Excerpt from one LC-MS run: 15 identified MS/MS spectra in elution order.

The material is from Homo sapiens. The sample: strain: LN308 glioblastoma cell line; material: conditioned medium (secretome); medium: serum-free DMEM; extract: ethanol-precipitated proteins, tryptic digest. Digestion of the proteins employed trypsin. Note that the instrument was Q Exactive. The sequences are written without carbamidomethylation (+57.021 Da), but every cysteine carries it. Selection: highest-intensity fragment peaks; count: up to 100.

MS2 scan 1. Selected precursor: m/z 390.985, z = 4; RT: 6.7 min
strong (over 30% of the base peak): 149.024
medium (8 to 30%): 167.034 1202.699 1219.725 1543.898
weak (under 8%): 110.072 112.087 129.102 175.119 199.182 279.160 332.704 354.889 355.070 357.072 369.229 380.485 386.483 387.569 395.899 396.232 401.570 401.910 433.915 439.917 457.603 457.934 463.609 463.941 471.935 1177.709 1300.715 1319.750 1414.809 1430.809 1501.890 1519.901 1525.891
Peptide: IIDRRPERRPPR
Conf.: 0.90
Monoisotopic mass: 1559.9121 Da
Labelled peaks: 175.12 (y1 +R), 369.23 (y3 +PP), 1219.73 (y9), 332.70 (y5-NH3++), 1202.70 (y9-NH3), 1430.81 (y11-NH3), 199.18 (a2), 386.48 (parent-H2O++++), 112.09 (imm R-NH3)

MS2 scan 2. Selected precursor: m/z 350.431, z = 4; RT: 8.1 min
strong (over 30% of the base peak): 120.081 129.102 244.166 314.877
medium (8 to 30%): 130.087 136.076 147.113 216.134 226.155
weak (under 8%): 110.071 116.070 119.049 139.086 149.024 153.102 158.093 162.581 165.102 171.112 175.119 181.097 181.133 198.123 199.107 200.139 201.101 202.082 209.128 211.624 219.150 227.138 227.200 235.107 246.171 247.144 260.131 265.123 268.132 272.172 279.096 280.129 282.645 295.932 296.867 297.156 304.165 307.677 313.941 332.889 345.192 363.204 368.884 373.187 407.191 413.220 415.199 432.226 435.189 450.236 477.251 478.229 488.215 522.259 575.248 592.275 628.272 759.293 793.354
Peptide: SKFSNNAKYDPK
Conf.: 0.99
Monoisotopic mass: 1397.6939 Da
Labelled peaks: 147.11 (y1 +K), 244.17 (y2 +P), 522.26 (y4 +YD), 216.13 (b2 +SK), 363.20 (b3 +F), 450.24 (b4 +S), 282.65 (b5++ +N), 129.10 (y1-H2O), 130.09 (y1-NH3), 226.16 (y2-H2O), 227.14 (y2-NH3), 198.12 (b2-H2O), 199.11 (b2-NH3), 345.19 (b3-H2O), 432.23 (b4-H2O), 200.14 (AK internal), 202.08 (SN internal), 235.11 (FS internal), 279.10 (YD internal), 407.19 (KYD internal), 478.23 (AKYD internal), 120.08 (imm F), 136.08 (imm Y)

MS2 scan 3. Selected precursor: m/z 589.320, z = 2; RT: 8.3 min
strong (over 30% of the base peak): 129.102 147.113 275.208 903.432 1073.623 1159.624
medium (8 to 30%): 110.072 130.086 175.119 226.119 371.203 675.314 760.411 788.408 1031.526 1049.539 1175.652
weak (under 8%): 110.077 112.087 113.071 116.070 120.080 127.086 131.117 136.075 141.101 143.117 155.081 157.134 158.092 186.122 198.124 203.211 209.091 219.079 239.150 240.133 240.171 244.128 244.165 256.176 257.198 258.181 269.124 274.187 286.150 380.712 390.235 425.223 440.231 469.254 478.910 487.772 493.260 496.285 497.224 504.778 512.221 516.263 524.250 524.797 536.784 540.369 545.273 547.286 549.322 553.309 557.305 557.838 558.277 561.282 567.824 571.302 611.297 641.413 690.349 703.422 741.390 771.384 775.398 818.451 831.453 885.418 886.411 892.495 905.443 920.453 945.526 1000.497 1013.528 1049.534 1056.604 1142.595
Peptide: ERFQNLDKK
Conf.: 0.99
Monoisotopic mass: 1176.6251 Da
Labelled peaks: 147.11 (y1 +K), 275.21 (y2 +K), 390.24 (y3 +D), 892.50 (y7), 524.80 (y8++ +R), 286.15 (b2 +ER), 561.28 (b4 +FQ), 675.31 (b5 +N), 788.41 (b6 +L), 903.43 (b7 +D), 1031.53 (b8 +K), 516.26 (b8++), 129.10 (y1-H2O), 130.09 (y1-NH3), 257.20 (y2-H2O), 258.18 (y2-NH3), 269.12 (b2-NH3), 771.38 (b6-NH3), 885.42 (b7-H2O), 886.41 (b7-NH3), 1013.53 (b8-H2O), 760.41 (a6), 112.09 (imm R-NH3), 120.08 (imm F)

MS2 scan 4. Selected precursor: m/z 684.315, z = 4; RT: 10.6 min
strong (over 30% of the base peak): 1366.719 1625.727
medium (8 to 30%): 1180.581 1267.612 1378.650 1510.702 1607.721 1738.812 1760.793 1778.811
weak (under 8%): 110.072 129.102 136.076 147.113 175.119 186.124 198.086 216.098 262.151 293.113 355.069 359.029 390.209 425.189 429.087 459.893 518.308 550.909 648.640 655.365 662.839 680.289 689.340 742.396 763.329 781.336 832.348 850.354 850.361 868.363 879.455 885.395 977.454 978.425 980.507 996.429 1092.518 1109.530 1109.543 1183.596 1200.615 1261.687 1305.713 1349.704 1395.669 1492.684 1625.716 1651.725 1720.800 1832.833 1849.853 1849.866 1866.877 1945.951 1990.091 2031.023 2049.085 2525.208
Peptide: GKDSYETSQLDDQSAETHSHKQSR
Conf.: 0.98
Monoisotopic mass: 2733.2226 Da
Labelled peaks: 175.12 (y1 +R), 262.15 (y2 +S), 390.21 (y3 +Q), 518.31 (y4 +K), 655.37 (y5 +H), 742.40 (y6 +S), 879.46 (y7 +H), 980.51 (y8 +T), 1109.54 (y9 +E), 1180.58 (y10 +A), 1267.61 (y11 +S), 1395.67 (y12 +Q), 1510.70 (y13 +D), 1625.73 (y14 +D), 1738.81 (y15 +L), 1866.88 (y16 +Q), 977.45 (y17++ +S), 186.12 (b2 +GK), 680.29 (b6), 781.34 (b7 +T), 868.36 (b8 +S), 996.43 (b9 +Q), 1378.65 (y12-NH3), 689.34 (y12-H2O++), 1492.68 (y13-H2O), 1607.72 (y14-H2O), 1720.80 (y15-H2O), 1849.85 (y16-NH3), 763.33 (b7-H2O), 978.43 (b9-H2O), 198.09 (SQ-H2O internal), 216.10 (SQ internal), 293.11 (YE internal), 110.07 (imm H), 136.08 (imm Y)

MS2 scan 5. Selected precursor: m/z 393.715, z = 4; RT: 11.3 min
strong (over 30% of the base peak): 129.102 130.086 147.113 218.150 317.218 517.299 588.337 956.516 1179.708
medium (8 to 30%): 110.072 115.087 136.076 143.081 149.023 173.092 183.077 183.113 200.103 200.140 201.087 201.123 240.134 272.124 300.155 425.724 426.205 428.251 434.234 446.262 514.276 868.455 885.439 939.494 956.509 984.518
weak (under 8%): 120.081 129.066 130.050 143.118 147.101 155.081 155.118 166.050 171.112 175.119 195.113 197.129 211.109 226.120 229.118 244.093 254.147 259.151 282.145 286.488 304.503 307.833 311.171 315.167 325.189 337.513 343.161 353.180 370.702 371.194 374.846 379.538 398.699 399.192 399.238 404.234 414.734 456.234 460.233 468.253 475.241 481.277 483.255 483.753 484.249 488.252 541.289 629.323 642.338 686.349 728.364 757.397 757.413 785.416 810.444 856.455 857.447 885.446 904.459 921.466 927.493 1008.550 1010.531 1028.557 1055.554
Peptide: AQKADKNEVAAEVAK
Conf.: 0.99
Monoisotopic mass: 1570.8315 Da
Labelled peaks: 147.11 (y1 +K), 218.15 (y2 +A), 317.22 (y3 +V), 446.26 (y4 +E), 517.30 (y5 +A), 259.15 (y5++), 588.34 (y6 +A), 200.10 (b2 +AQ), 399.24 (b4 +KA), 885.44 (b8), 984.52 (b9 +V), 1055.55 (b10 +A), 129.10 (y1-H2O), 130.09 (y1-NH3), 200.14 (y2-H2O), 201.12 (y2-NH3), 428.25 (y4-H2O), 183.08 (b2-NH3), 311.17 (b3-NH3), 483.75 (b9-H2O++), 484.25 (b9-NH3++), 857.45 (a8), 956.52 (a9), 272.12 (AAE internal), 282.15 (EVA-H2O internal), 300.16 (EVA internal), 315.17 (KAD internal), 343.16 (NEV internal), 371.19 (EVAA internal)

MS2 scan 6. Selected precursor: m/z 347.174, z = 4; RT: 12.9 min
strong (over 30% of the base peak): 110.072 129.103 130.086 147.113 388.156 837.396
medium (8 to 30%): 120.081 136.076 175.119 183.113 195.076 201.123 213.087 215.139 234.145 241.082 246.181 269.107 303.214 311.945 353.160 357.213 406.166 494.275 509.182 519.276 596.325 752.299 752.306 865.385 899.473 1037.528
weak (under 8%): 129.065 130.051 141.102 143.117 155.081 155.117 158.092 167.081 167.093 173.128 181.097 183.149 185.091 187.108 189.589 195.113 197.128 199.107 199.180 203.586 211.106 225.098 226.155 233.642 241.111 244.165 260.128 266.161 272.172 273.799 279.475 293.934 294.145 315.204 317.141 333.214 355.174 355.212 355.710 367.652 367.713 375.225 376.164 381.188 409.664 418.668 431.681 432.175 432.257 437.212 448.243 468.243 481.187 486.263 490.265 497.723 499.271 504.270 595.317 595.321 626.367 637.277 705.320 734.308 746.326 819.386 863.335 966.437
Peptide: QEMHKDLEEVK
Conf.: 0.99
Monoisotopic mass: 1384.6657 Da
Labelled peaks: 147.11 (y1 +K), 246.18 (y2 +V), 375.23 (y3 +E), 504.27 (y4 +E), 499.27 (y8++), 129.10 (y1-H2O), 130.09 (y1-NH3), 357.21 (y3-H2O), 486.26 (y4-H2O), 490.27 (y8-H2O++), 241.08 (b2-NH3), 509.18 (b4-NH3), 637.28 (b5-NH3), 752.31 (b6-NH3), 376.16 (b6-H2O++), 865.39 (b7-NH3), 497.72 (b8-NH3++), 381.19 (HKD internal), 494.28 (HKDL internal), 110.07 (imm H)

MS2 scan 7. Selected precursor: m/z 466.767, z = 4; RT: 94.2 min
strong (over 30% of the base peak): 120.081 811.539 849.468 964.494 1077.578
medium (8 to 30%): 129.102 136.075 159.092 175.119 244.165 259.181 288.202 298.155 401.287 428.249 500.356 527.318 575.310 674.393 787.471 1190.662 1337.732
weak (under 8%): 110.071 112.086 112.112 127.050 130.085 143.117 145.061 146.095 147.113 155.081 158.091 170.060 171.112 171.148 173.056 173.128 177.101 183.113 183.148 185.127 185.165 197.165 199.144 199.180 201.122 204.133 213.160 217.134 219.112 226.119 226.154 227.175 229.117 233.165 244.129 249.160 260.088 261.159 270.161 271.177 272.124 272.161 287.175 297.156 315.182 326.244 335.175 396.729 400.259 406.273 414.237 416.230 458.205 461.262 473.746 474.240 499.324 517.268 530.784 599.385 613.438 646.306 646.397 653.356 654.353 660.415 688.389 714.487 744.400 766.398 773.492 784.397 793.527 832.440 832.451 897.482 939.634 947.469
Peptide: KADIVFLLDGSINFRR
Conf.: 0.99
Monoisotopic mass: 1863.0367 Da
Labelled peaks: 175.12 (y1 +R), 396.73 (y6++), 849.47 (y7 +G), 964.49 (y8 +D), 1077.58 (y9 +L), 1190.66 (y10 +L), 1337.73 (y11 +F), 428.25 (b4), 527.32 (b5 +V), 674.39 (b6 +F), 787.47 (b7 +L), 158.09 (y1-NH3), 461.26 (y3-NH3), 575.31 (y4-NH3), 688.39 (y5-NH3), 832.44 (y7-NH3), 416.23 (y7-H2O++), 947.47 (y8-NH3), 473.75 (y8-H2O++), 474.24 (y8-NH3++), 530.78 (y9-NH3++), 183.11 (b2-NH3), 297.16 (b3-H2O), 287.18 (a3), 499.32 (a5), 127.05 (GS-H2O internal), 145.06 (GS internal), 173.06 (DG internal), 173.13 (SI-CO internal), 185.17 (IV-CO internal), 199.18 (LL-CO internal), 201.12 (SI internal), 213.16 (IV internal), 227.18 (LL internal), 229.12 (DI internal), 233.17 (FL-CO internal), 260.09 (DGS internal), 261.16 (FL internal), 112.09 (imm R-NH3), 120.08 (imm F)

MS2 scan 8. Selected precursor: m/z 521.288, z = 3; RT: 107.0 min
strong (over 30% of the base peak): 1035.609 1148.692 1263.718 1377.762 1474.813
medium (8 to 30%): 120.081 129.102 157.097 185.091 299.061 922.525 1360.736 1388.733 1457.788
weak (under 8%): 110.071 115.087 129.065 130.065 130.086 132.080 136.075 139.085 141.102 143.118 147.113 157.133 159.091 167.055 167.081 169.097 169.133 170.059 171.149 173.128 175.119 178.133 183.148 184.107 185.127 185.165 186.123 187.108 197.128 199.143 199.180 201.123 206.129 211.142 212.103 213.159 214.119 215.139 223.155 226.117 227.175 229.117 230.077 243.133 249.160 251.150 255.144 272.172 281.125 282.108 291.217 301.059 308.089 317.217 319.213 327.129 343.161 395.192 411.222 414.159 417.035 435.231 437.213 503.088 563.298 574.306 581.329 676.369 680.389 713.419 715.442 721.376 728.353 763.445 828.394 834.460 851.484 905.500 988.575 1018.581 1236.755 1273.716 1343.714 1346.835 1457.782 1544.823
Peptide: SPNDLLALFRYPR
Conf.: 0.99
Monoisotopic mass: 1560.8413 Da
Labelled peaks: 175.12 (y1 +R), 272.17 (y2 +P), 435.23 (y3 +Y), 851.48 (y6 +LFR), 922.53 (y7 +A), 1035.61 (y8 +L), 1148.69 (y9 +L), 1263.72 (y10 +D), 1377.76 (y11 +N), 1474.81 (y12 +P), 185.09 (b2 +SP), 414.16 (b4 +ND), 255.14 (y2-NH3), 574.31 (y4-NH3), 721.38 (y5-NH3), 834.46 (y6-NH3), 905.50 (y7-NH3), 1018.58 (y8-NH3), 1360.74 (y11-NH3), 1457.79 (y12-NH3), 167.08 (b2-H2O), 281.13 (b3-H2O), 282.11 (b3-NH3), 157.10 (a2), 157.13 (LA-CO internal), 184.11 (PN-CO internal), 185.13 (LA internal), 199.18 (LL-CO internal), 201.12 (DL-CO internal), 212.10 (PN internal), 227.18 (LL internal), 229.12 (DL internal), 230.08 (ND internal), 327.13 (PND internal), 343.16 (NDL internal), 120.08 (imm F), 136.08 (imm Y)

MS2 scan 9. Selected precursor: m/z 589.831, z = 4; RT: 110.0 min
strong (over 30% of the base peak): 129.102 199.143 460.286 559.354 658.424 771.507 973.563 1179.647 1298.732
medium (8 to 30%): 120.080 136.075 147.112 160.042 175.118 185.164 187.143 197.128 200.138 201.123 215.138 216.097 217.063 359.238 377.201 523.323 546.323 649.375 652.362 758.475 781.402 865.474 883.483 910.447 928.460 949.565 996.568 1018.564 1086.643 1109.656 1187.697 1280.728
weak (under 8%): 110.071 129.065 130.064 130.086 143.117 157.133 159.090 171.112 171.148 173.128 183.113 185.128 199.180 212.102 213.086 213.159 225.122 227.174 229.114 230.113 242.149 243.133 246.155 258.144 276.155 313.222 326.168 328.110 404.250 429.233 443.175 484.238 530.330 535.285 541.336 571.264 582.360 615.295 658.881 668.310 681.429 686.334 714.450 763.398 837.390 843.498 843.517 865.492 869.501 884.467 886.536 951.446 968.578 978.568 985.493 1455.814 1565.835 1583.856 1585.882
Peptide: ELAKVEEEIQTLSQVLAAKEK
Conf.: 0.99
Monoisotopic mass: 2355.2897 Da
Labelled peaks: 147.11 (y1 +K), 276.16 (y2 +E), 404.25 (y3 +K), 546.32 (y5 +AA), 758.48 (y7 +VL), 886.54 (y8 +Q), 973.56 (y9 +S), 1086.64 (y10 +L), 1187.70 (y11 +T), 243.13 (b2 +EL), 541.34 (b5 +AKV), 928.46 (b8 +EEE), 129.10 (y1-H2O), 130.09 (y1-NH3), 258.14 (y2-H2O), 869.50 (y8-NH3), 1298.73 (y12-NH3), 649.38 (y12-H2O++), 225.12 (b2-H2O), 523.32 (b5-H2O), 652.36 (b6-H2O), 781.40 (b7-H2O), 910.45 (b8-H2O), 215.14 (a2), 313.22 (LAK internal)

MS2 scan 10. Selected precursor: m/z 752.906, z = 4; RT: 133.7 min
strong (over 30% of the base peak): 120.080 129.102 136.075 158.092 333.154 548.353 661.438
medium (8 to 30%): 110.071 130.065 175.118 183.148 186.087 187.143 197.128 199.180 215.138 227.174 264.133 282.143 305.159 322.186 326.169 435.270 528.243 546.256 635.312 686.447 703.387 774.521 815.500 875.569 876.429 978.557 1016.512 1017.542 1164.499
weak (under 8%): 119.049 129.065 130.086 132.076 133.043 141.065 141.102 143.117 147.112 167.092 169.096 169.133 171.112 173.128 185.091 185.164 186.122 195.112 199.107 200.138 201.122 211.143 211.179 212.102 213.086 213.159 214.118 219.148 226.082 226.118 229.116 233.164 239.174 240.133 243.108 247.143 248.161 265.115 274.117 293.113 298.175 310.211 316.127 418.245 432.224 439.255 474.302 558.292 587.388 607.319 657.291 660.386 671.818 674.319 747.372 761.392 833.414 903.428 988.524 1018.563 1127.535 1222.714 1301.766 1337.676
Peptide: NAFVNQPTADLHPNGLPPSYTIILLFR
Conf.: 0.99
Monoisotopic mass: 3007.5920 Da
Labelled peaks: 175.12 (y1 +R), 322.19 (y2 +F), 435.27 (y3 +L), 548.35 (y4 +L), 661.44 (y5 +I), 774.52 (y6 +I), 875.57 (y7 +T), 1222.71 (y10 +PSY), 660.39 (y11++ +P), 186.09 (b2 +NA), 333.15 (b3 +F), 432.22 (b4 +V), 674.32 (b6 +NQ), 418.25 (y3-NH3), 1301.77 (y11-H2O), 316.13 (b3-NH3), 657.29 (b6-NH3), 158.09 (a2), 305.16 (a3), 143.12 (GL-CO internal), 171.11 (GL internal), 183.15 (LP-CO internal), 185.09 (PS internal), 186.12 (VN-CO internal), 187.14 (TI-CO internal), 195.11 (PP internal), 197.13 (TI-H2O internal), 199.11 (PT internal), 199.18 (II-CO internal), 201.12 (DL-CO internal), 211.14 (LP internal), 212.10 (PN internal), 214.12 (VN internal), 215.14 (TI internal), 219.15 (FV-CO internal), 226.12 (QP internal), 227.17 (II internal), 229.12 (DL internal), 243.11 (NQ internal), 247.14 (FV internal), 264.13 (PPS-H2O internal), 265.12 (YT internal), 282.14 (PPS internal), 546.26 (PPSYT internal), 635.31 (PTADLH internal), 110.07 (imm H), 120.08 (imm F), 136.08 (imm Y)

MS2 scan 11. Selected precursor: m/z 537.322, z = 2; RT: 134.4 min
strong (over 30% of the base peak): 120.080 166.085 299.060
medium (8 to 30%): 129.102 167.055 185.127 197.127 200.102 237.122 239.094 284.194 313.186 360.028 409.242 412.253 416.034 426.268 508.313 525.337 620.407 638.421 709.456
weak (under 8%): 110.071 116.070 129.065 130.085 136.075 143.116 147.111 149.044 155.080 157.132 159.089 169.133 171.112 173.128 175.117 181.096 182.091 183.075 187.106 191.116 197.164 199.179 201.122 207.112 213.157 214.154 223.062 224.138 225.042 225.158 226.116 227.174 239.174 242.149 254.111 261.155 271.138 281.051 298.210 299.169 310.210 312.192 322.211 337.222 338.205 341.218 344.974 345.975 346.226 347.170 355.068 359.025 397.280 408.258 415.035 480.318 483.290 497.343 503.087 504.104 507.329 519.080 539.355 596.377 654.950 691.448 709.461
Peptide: QIIAVLAQAF
Conf.: 0.99
Monoisotopic mass: 1072.6281 Da
Labelled peaks: 166.09 (y1 +F), 237.12 (y2 +A), 242.15 (b2 +QI), 426.27 (b4 +IA), 525.34 (b5 +V), 638.42 (b6 +L), 709.46 (b7 +A), 347.17 (y3-H2O), 224.14 (b2-H2O), 337.22 (b3-H2O), 338.21 (b3-NH3), 408.26 (b4-H2O), 409.24 (b4-NH3), 507.33 (b5-H2O), 508.31 (b5-NH3), 620.41 (b6-H2O), 691.45 (b7-H2O), 214.15 (a2), 497.34 (a5), 271.14 (AQA internal), 284.19 (IAV internal), 298.21 (IIA internal), 313.19 (LAQ internal), 397.28 (IIAV internal), 412.25 (VLAQ internal), 120.08 (imm F)

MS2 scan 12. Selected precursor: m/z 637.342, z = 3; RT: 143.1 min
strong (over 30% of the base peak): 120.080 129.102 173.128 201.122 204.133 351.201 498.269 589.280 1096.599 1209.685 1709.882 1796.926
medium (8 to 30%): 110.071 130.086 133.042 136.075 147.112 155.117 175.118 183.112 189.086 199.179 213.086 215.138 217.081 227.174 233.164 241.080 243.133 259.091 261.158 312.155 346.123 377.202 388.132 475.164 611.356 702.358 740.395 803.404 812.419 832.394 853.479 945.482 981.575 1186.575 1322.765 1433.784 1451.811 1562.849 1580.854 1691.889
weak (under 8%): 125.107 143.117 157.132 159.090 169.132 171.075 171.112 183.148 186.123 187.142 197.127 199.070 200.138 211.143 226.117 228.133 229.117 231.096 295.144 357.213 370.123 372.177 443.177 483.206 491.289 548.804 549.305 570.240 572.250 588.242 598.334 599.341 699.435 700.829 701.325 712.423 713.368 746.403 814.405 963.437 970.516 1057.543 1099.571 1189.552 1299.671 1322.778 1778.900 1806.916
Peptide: LSEEELLDKLEIFFGK
Conf.: 0.99
Monoisotopic mass: 1909.0084 Da
Labelled peaks: 147.11 (y1 +K), 204.13 (y2 +G), 351.20 (y3 +F), 498.27 (y4 +F), 611.36 (y5 +I), 740.40 (y6 +E), 853.48 (y7 +L), 981.58 (y8 +K), 491.29 (y8++), 1096.60 (y9 +D), 548.80 (y9++), 1209.69 (y10 +L), 1322.78 (y11 +L), 1451.81 (y12 +E), 1580.85 (y13 +E), 1709.88 (y14 +E), 1796.93 (y15 +S), 201.12 (b2 +LS), 588.24 (b5 +EEE), 701.33 (b6 +L), 1057.54 (b9 +LDK), 1299.67 (b11 +LE), 129.10 (y1-H2O), 130.09 (y1-NH3), 186.12 (y2-H2O), 1433.78 (y12-H2O), 1562.85 (y13-H2O), 1691.89 (y14-H2O), 1778.90 (y15-H2O), 183.11 (b2-H2O), 312.16 (b3-H2O), 570.24 (b5-H2O), 173.13 (a2), 189.09 (SE-CO internal), 199.07 (SE-H2O internal), 199.18 (LL-CO internal), 215.14 (EL-CO internal), 217.08 (SE internal), 227.17 (LL internal), 229.12 (LD internal), 231.10 (EE-CO internal), 233.16 (IF-CO internal), 241.08 (EE-H2O internal), 243.13 (EL internal), 259.09 (EE internal), 261.16 (IF internal), 295.14 (FF internal), 346.12 (SEE internal), 357.21 (LDK internal), 370.12 (EEE-H2O internal), 372.18 (EEL internal), 388.13 (EEE internal), 475.16 (SEEE internal), 120.08 (imm F), 549.31 (y9++ 13C)

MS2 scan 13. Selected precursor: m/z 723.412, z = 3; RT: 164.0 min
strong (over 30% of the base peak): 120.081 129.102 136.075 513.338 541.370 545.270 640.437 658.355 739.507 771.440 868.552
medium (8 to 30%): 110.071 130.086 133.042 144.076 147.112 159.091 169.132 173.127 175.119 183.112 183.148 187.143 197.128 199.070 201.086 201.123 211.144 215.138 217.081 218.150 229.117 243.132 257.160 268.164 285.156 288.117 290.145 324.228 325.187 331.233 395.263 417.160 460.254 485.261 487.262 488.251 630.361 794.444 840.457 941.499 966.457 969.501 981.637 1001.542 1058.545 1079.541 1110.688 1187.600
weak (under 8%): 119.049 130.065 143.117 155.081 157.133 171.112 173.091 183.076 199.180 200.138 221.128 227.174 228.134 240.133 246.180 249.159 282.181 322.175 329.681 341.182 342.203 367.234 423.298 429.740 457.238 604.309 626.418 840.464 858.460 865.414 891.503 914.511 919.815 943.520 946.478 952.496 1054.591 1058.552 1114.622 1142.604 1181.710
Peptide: [Gln->pyro-Glu]-QLLKDAAAFLLSCQIPGLVK
Conf.: 0.90
Monoisotopic mass: 2167.2075 Da
Labelled peaks: 147.11 (y1 +K), 246.18 (y2 +V), 513.34 (y5 +PGL), 626.42 (y6 +I), 914.51 (y8 +CQ), 1001.54 (y9 +S), 1114.62 (y10 +L), 794.44 (b8), 941.50 (b9 +F), 1054.59 (b10 +L), 129.10 (y1-H2O), 130.09 (y1-NH3), 197.13 (a2), 120.08 (imm F), 133.04 (imm C(cam))

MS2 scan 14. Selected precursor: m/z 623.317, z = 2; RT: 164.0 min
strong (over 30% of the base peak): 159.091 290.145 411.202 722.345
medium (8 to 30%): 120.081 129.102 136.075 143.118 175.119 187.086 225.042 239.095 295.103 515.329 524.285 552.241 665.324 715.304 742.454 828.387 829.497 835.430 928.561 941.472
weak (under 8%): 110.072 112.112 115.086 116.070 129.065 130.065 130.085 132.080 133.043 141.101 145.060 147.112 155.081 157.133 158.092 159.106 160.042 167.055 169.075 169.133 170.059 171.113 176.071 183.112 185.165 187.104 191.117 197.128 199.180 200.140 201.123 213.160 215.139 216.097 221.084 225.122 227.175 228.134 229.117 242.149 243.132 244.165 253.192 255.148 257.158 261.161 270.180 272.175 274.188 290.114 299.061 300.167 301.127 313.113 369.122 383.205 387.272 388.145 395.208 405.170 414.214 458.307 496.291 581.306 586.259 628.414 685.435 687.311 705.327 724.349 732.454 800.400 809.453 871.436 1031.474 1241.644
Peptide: [Gln->pyro-Glu]-QIWLGLFDDR
Conf.: 0.99
Monoisotopic mass: 1244.6190 Da
Labelled peaks: 175.12 (y1 +R), 290.15 (y2 +D), 405.17 (y3 +D), 552.24 (y4 +F), 665.32 (y5 +L), 722.35 (y6 +G), 835.43 (y7 +L), 225.12 (b2 +[Gln->pyro-Glu]-QI), 411.20 (b3 +W), 524.29 (b4 +L), 581.31 (b5 +G), 158.09 (y1-NH3), 388.15 (y3-NH3), 197.13 (a2), 383.21 (a3), 496.29 (a4), 143.12 (LG-CO internal), 171.11 (LG internal), 261.16 (LF internal), 120.08 (imm F), 159.09 (imm W)

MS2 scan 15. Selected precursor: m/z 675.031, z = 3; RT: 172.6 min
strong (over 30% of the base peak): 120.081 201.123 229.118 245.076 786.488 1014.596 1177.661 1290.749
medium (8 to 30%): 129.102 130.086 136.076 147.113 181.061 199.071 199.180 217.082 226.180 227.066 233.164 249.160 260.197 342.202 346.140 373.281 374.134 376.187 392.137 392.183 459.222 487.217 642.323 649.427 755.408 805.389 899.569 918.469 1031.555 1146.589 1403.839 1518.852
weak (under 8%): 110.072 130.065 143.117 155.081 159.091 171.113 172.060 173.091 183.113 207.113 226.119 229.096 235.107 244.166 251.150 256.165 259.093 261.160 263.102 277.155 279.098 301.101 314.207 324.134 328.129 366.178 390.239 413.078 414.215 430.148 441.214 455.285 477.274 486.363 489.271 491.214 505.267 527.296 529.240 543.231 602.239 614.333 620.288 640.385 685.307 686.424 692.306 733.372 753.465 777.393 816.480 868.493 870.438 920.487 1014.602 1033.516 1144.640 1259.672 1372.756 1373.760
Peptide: EDFLDILYDIHYILIK
Conf.: 0.99
Monoisotopic mass: 2022.0714 Da
Labelled peaks: 147.11 (y1 +K), 260.20 (y2 +I), 373.28 (y3 +L), 486.36 (y4 +I), 649.43 (y5 +Y), 786.49 (y6 +H), 899.57 (y7 +I), 1014.60 (y8 +D), 1177.66 (y9 +Y), 1290.75 (y10 +L), 1403.84 (y11 +I), 1518.85 (y12 +D), 816.48 (y13++ +L), 245.08 (b2 +ED), 129.10 (y1-H2O), 130.09 (y1-NH3), 227.07 (b2-H2O), 374.13 (b3-H2O), 487.22 (b4-H2O), 602.24 (b5-H2O), 217.08 (a2), 201.12 (LD-CO internal), 229.12 (LD internal), 233.16 (FL-CO internal), 235.11 (DF-CO internal), 249.16 (LY-CO internal), 251.15 (IH internal), 261.16 (FL internal), 263.10 (DF internal), 277.16 (LY internal), 279.10 (YD internal), 342.20 (LDI internal), 366.18 (DIH internal), 376.19 (DFL internal), 390.24 (ILY internal), 392.18 (LYD internal), 414.22 (IHY internal), 455.29 (LDIL internal), 489.27 (FLDI internal), 491.21 (DFLD internal), 505.27 (DILY internal), 527.30 (IHYI internal), 529.24 (YDIH internal), 110.07 (imm H), 120.08 (imm F), 136.08 (imm Y)